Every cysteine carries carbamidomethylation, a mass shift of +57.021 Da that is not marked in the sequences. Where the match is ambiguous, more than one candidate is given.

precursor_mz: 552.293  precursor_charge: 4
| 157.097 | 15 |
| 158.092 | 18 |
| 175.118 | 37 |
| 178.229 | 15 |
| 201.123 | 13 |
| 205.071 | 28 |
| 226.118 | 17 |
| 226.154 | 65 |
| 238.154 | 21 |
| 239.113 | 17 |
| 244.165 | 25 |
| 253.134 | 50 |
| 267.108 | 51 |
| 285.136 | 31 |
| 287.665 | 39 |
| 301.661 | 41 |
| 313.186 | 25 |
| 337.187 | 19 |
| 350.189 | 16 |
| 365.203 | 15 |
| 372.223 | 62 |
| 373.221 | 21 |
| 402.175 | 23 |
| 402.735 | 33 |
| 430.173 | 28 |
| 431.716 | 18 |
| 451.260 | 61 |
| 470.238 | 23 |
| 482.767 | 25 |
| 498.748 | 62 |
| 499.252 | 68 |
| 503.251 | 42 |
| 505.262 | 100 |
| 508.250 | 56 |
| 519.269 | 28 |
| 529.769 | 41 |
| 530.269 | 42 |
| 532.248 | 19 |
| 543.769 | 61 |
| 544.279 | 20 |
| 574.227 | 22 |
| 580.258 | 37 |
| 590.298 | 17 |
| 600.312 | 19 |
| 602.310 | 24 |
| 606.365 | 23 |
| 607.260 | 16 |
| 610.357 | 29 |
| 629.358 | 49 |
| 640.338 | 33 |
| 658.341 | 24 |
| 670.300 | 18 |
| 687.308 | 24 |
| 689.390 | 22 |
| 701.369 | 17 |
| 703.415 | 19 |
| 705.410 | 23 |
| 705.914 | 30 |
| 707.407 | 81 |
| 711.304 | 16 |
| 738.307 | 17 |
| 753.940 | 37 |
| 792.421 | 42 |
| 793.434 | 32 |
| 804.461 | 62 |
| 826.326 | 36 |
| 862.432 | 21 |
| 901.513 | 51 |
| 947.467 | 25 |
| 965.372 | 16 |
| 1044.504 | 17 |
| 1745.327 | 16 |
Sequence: RAHGT[Phospho]PPPVSPKPPPPPTAPK
Reliability: fairly high
Mods: phosphorylation on T5
Chemical formula: C98H157N28O28P
Explained intensity: 33%
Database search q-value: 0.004
Protein match: Caskin-1 (Caskin1, Q6P9K8)
Residues: 1264-1284
Measured neutral mass: 2205.143 Da
Stretches of unproven order: R1-H3, G4-P6, P8-K12, P16-A19, P20-K21
Fragment assignments:
226.154 y2-H2O
244.165 y2
253.134 b5-H3PO4^2+
301.661 b6-H3PO4^2+
313.186 int SPK
350.189 b7-H3PO4^2+
365.203 b3
402.735 y8^2+
451.260 y9^2+
505.262 b5-H3PO4
602.310 b6-H3PO4
610.357 y6
705.410 y14^2+
705.914 y14^2+ isotope
707.407 y7
753.940 y15^2+
804.461 y8
901.513 y9

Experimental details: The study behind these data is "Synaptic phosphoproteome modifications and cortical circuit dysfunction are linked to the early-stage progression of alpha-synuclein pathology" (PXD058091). The sample derives from Mus musculus. Conditions of this sample: strain: C57; material: sensorimotor cortex homogenate; treatment: alpha-synuclein preformed fibrils; time: 3 months post-injection; extract: phosphopeptide enrichment (PolyMAC). Peptides were produced with trypsin as the protease. Acquired on Orbitrap Fusion Lumos with HCD.